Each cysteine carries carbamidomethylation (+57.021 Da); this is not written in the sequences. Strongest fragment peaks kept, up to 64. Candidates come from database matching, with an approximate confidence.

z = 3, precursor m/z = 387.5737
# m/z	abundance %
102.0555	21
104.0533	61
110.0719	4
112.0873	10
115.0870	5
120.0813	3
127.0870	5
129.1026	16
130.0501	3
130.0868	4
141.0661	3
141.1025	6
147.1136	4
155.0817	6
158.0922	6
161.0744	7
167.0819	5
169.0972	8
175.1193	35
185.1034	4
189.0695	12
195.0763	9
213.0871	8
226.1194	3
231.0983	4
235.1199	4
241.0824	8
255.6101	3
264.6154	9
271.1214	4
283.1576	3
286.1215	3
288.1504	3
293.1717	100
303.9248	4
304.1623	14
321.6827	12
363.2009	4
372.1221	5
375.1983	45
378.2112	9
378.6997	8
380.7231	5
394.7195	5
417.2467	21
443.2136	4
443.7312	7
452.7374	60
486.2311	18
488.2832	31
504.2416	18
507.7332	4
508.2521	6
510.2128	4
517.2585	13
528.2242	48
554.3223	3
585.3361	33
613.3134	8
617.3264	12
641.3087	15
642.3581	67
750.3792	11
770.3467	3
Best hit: LFRHPHIIK
Confidence in the match: 0.90
PTMs: none
Chemical formula: C56H89N17O10
Error: +1.2 ppm
Backbone bonds with an ion: 3 of 8
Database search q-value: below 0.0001
Neutral mass: 1159.699 Da
Residues the ladder does not order: L1-H4, P5-H6
What each peak is:
y(1) 147.1136
b(4) 554.3223
b(6)++ 394.7195
y(1)-H2O 129.1026
y(1)-NH3 130.0868
imm H 110.0719
imm R-NH3 112.0873
imm F 120.0813
Probably co-isolated: MGPAIER [z=2] - y(1) 175.1193, b(2) 189.0695, b(3) 286.1215, y(2) 304.1623, y(3) 417.2467, y(4) 488.2832, y(5) 585.3361, y(6) 642.3581

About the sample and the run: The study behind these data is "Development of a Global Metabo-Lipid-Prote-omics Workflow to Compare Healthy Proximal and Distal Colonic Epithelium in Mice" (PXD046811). In terms of species, the sample is from Mus musculus. Proteins were cut into peptides with trypsin. Recorded with HCD fragmentation (instrument: Q Exactive HF-X).